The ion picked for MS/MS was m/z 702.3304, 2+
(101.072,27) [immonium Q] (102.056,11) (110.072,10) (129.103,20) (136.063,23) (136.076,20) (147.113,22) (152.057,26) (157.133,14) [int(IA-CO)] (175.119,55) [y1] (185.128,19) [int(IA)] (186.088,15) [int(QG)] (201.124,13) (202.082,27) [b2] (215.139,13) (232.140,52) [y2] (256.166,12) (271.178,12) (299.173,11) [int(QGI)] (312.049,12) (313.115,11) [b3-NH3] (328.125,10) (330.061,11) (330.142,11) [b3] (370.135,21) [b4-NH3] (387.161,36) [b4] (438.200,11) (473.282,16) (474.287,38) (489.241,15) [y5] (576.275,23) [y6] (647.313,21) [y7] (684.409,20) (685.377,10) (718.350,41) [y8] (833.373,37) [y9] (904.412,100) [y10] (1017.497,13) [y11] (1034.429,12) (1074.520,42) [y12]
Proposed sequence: SNQGIADAASAADGR
Probability correct: 0.99
PTMs: none | Molecular formula: C54H90N20O24 | Calculated monoisotopic mass: 1402.6437 Da | Precursor error: +1.8 ppm | Explained intensity: 65% | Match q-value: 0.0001 | Source protein: Protein containing ALS2cr12 (ALS2CR12) signature (pals-32, O16898) | Organism: Caenorhabditis elegans | Neutral mass: 1402.646 Da

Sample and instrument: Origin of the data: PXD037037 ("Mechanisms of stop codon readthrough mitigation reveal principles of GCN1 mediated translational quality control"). Species in the dataset: Caenorhabditis elegans and Homo sapiens. The digestion used trypsin. For these measurements the instrument was Q Exactive HF and fragmentation was done by HCD.